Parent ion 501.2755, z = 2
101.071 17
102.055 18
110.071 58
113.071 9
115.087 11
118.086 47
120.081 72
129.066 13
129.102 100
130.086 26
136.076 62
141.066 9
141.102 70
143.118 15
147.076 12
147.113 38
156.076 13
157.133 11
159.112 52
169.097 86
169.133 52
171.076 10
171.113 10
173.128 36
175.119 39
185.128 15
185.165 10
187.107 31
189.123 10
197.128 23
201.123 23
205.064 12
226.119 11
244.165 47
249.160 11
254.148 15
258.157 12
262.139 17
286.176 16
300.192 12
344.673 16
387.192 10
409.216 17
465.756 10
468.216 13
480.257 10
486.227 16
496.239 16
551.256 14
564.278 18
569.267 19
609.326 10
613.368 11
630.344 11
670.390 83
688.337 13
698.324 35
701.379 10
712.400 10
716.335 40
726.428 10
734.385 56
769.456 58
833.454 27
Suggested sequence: APVGLLEM[+15.9949]R (99%)
PTMs: oxidation on M8; Matched intensity: 29%; From protein: FACT complex subunit Ssrp1 (Ssrp, Q05344); Protein positions: 156-164; Taxon: Drosophila melanogaster; Neutral mass: 1000.536 Da
Peaks accounted for: 102.055 imm E; 141.102 a(2)+; 169.097 b(2)+; 175.119 y(1)+; 258.157 y(2)-CH4SO+; 465.756 y(8)++; 564.278 y(4)+; 613.368 y(5)-CH4SO+; 670.390 y(6)-CH4SO+; 734.385 y(6)+; 769.456 y(7)-CH4SO+; 833.454 y(7)+

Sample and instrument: Origin (species): Drosophila melanogaster. Enzyme: trypsin. Acquisition details: instrument Q Exactive, fragmentation HCD.